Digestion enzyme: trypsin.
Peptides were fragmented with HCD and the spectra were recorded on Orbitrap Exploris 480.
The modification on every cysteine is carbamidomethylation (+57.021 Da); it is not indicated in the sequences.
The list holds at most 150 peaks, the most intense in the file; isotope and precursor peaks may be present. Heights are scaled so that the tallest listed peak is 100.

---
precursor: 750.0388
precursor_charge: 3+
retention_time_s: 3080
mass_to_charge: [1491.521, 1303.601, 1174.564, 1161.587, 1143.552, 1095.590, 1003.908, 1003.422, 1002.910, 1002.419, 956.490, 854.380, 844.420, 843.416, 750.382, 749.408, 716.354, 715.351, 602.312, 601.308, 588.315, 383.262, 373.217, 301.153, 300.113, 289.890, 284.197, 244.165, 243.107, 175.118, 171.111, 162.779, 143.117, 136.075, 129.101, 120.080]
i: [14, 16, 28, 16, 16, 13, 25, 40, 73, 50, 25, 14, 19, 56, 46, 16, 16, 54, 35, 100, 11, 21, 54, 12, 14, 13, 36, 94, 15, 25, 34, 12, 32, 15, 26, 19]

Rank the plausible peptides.
* AVIVATQMMESMIQNPMPTR, secure, 99%

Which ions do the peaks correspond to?
601.308 y5 | 843.416 y7 | 715.351 y6 | 373.217 y3 | 284.197 b3 | 602.312 y5 isotope | 171.111 b2 | 143.117 a2 | 1174.564 y10 | 956.490 y8 | 175.118 y1 | 383.262 b4 | 844.420 y7 isotope | 1303.601 y11 | 1143.552 b11-H2O | 716.354 y6 isotope | 243.107 QN internal

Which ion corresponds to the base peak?
m/z 601.308 is identified as y5, representing the last 5 residues (PMPTR), charge 1+.

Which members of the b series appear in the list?
b2, b3 and b4.

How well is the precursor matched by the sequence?
Calc. m/z 750.0367, error +2.7 ppm.

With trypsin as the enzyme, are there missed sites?
None.